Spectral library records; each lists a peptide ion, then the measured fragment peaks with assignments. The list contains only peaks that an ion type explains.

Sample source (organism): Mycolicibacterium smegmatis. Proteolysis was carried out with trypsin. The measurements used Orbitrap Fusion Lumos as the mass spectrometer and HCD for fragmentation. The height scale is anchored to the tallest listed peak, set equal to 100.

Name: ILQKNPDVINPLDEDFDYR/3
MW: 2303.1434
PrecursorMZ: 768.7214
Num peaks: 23
175.118 9 y1
199.179 26 a2
227.175 19 b2
228.133 13 internal IN
312.155 12 internal PDV
326.169 11 internal PLD
338.181 95 y2
454.762 16 b8 2+
585.257 62 y9 2+
597.370 29 b5
600.275 21 y4
633.763 9 y10-NH3 2+
715.300 11 y5
809.445 26 b7
826.330 12 y6-H2O
844.344 41 y6
908.516 65 b8
959.369 87 y7
1021.595 27 b9
1072.452 23 y8
1135.642 20 b10
1169.505 100 y9
1283.547 32 y10
Posterior probability: 99%